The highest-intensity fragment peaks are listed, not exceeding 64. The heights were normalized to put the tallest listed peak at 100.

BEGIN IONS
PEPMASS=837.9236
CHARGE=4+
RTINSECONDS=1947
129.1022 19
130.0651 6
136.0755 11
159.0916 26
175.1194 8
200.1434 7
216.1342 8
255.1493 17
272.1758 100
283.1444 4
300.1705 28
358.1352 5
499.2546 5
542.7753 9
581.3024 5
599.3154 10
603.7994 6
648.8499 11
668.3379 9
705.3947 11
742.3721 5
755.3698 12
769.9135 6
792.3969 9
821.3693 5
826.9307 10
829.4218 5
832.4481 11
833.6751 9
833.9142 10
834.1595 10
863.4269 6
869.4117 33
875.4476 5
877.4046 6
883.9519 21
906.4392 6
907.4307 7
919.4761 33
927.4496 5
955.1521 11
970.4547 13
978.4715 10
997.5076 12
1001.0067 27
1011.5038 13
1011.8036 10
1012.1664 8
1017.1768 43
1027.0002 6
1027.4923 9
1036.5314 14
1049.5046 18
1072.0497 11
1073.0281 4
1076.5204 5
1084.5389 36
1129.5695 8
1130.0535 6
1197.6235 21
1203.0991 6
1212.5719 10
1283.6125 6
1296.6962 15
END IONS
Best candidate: WIWSKDKFDAAYANNEIVISKNSSGYSVR
Probability: 0.99
Modified residues: none; Monoisotopic mass: 3347.6575 Da; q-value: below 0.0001; Protein: site-specific DNA-methyltransferase (adenine-specific) (Amuc_1521, B2ULF5); Location: 324-352; Measured neutral mass: 3347.665 Da
Peak labels:
- a2, 272.1758
- y27 3+, 1017.1768
- y10, 1084.5389
- y17 2+, 919.4761
- y8, 869.4117
- b2, 300.1705
- y18 2+, 1001.0067
- Imm-W, 159.0916
- y11, 1197.6235
- y16 2+, 883.9519
- y12, 1296.6962
- y19 2+, 1036.5314
- b16 2+, 970.4547
- y9, 997.5076
- y7, 755.3698
- y26 3+, 955.1521
- y13 2+, 705.3947
- y12 2+, 648.8499
- Imm-Y, 136.0755
- y20 2+, 1072.0497
- y11 2+, 599.3154
- y15 2+, 826.9307
- precursor-NH3 4+, 833.6751
- y6, 668.3379
- y10 2+, 542.7753
- y21 2+, 1129.5695
- internal SK, 216.1342
- y1, 175.1194
- y22 2+, 1203.0991
- y14 2+, 769.9135
- b9 2+, 603.7994
- b17 2+, 1027.0002
- y16-NH3 2+, 875.4476
- internal NNE, 358.1352
- y5, 581.3024
- y9 2+, 499.2546
- b18 2+, 1076.5204

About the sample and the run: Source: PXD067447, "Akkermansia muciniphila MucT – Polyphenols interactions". The material is from Akkermansia muciniphila ATCC BAA-835. Sample conditions: strain: MucT (ATCC BAA-835); material: cells; medium: basal medium; treatment: vehicle control; time: 12 h. The sample was digested using trypsin. Setup: Orbitrap Exploris 480, HCD.